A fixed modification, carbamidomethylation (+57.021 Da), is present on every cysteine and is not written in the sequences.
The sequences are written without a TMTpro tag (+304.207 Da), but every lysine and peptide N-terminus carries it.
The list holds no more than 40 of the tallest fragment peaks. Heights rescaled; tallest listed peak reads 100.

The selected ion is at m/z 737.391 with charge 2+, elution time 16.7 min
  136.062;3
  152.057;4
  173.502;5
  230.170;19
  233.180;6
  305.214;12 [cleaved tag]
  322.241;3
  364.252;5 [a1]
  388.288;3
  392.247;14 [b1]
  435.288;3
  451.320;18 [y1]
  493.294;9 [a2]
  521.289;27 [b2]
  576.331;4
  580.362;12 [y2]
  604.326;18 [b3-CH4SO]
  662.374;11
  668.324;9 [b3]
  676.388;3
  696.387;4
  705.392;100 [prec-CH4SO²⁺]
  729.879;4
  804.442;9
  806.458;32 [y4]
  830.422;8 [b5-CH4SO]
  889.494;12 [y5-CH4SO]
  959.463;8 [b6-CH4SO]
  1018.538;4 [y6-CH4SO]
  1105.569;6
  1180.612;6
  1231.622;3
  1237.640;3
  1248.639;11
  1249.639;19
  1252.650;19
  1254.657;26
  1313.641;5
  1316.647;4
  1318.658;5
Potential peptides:
1. SEM[+15.9949]PEEK (confidence 99%)
Monoisotopic mass: 1472.7678 Da
Matched intensity: 61%
Bond coverage: 5 of 6
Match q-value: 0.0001
Precursor neutral mass: 1472.767 Da
Residues the ladder does not order: P4-E5

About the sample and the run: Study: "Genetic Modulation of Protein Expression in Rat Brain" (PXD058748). The biological material was derived from Rattus norvegicus. Recorded for this sample: material: whole brain. Proteolysis: trypsin. Note that the data were acquired on Orbitrap Fusion with HCD fragmentation.